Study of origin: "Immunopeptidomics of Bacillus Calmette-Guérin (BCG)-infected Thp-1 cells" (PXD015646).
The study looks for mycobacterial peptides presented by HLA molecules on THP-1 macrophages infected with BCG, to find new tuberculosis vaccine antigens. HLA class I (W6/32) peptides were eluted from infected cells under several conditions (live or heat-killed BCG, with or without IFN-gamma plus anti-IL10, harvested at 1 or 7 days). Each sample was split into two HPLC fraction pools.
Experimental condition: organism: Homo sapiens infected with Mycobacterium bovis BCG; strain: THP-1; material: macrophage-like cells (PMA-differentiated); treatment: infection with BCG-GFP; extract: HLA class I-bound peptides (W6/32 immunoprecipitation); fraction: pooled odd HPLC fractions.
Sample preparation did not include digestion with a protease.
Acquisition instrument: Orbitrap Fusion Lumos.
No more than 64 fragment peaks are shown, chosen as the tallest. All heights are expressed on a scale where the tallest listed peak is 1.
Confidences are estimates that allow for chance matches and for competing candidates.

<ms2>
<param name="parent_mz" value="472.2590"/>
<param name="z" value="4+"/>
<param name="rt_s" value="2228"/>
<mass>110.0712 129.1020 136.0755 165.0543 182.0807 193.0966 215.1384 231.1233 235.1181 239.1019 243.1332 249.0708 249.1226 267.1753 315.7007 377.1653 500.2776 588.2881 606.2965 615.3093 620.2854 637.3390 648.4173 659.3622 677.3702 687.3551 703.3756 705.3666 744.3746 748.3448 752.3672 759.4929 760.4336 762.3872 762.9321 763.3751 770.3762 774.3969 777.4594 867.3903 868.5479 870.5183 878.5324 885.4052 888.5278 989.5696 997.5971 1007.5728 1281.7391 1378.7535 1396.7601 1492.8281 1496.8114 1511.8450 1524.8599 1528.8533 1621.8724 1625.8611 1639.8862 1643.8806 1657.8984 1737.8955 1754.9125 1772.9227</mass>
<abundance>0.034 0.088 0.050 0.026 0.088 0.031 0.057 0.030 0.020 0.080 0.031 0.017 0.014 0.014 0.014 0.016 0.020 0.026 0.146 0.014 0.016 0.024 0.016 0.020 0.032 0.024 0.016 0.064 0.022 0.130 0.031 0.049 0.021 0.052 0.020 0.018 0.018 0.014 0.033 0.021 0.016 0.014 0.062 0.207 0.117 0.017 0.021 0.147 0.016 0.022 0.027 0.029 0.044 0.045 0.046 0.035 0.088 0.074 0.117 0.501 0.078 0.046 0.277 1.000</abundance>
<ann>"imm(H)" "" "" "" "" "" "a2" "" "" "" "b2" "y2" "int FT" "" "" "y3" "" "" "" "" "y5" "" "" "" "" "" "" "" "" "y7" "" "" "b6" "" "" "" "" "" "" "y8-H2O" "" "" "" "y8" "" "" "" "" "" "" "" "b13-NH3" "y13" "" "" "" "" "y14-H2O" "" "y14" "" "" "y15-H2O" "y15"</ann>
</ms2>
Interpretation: IEFTRILKHGAKDKDD
Estimated confidence: 0.99
Mods: none
Formula: C83H136N24O26
Precursor mass error: +0.6 ppm
Bond coverage: 9 of 15
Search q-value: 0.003
Stretches of unproven order: T4-I6, L7-K8, G10-A11, K12-D13